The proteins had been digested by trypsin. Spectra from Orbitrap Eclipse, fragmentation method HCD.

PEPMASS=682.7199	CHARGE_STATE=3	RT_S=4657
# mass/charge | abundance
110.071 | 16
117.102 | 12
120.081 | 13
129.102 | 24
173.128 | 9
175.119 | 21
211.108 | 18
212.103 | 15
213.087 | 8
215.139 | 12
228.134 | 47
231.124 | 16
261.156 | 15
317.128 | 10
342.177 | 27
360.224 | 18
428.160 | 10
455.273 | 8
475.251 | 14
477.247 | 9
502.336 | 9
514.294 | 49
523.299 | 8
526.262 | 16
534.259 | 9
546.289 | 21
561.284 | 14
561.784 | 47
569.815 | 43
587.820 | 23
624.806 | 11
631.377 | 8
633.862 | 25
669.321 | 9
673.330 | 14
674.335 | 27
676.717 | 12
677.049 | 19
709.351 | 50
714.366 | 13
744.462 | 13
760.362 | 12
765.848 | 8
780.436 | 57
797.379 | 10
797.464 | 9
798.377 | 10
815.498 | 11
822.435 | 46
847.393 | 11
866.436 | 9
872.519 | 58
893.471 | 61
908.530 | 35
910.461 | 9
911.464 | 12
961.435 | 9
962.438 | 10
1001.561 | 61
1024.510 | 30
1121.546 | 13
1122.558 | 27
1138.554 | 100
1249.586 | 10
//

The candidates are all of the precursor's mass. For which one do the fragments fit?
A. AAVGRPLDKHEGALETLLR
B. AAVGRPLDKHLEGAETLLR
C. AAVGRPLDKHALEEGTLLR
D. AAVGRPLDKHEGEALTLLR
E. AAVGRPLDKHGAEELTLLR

The answer is A. In terms of matched b and y ions, the counts are 14 for A, 10 for B, 9 for C, 12 for D and 10 for E.

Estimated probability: 99%
Peaks accounted for: imm. H at 110.071; y1 at 175.119; b5 at 455.273; y4 at 502.336; b10-H2O(2+) at 514.294; b10(2+) at 523.299; y10(2+) at 569.815; b11(2+) at 587.820; y5 at 631.377; y11(2+) at 633.862; prec-H2O(3+) at 676.717; prec-NH3(3+) at 677.049; y6 at 744.462; b8 at 780.436; y7 at 815.498; y8 at 872.519; b9 at 908.530; y9 at 1001.561
Another precursor seems to contribute: VQNMALYADVGGK, 2+, precursor 683.35. Ions: b2 at 228.134; y3 at 261.156; b3 at 342.177; y4 at 360.224; y5 at 475.251; y6 at 546.289; y7 at 709.351; y8 at 822.435; y9 at 893.471; y10 at 1024.510; y11 at 1138.554